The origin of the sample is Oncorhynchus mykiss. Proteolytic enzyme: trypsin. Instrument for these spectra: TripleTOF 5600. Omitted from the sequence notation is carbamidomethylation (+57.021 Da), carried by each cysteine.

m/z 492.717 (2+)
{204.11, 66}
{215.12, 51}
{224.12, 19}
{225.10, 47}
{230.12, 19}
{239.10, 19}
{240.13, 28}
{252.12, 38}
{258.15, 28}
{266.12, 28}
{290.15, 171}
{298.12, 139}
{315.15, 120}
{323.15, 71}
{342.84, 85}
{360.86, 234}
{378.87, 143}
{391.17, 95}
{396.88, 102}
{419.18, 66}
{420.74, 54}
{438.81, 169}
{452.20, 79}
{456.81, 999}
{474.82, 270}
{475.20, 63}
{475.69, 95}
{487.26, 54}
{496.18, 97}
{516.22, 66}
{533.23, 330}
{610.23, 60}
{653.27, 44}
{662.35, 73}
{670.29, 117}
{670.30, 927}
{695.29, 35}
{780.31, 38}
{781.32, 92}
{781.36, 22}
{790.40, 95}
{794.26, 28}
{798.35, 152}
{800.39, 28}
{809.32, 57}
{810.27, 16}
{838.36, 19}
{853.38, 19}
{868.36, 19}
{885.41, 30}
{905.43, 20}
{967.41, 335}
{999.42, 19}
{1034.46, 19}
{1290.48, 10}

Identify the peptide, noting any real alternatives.
WQHNEDR
Match confidence: 0.99
Runners-up: none found

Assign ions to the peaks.
290.15: y2
298.12: b2-NH3
315.15: b2
419.18: y3
452.20: b3
496.18: int(HNED)
533.23: y4
653.27: y5-NH3
670.29: y5
695.29: b5
781.32: y6-NH3
798.35: y6

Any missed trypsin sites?
No missed sites.

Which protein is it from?
Transaldolase (A0A8C7R2N5), residues 389 to 395; number of other genes with the same peptide: 4.

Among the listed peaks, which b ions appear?
b2, b3 and b5.

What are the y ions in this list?
y2, y3, y4, y5 and y6.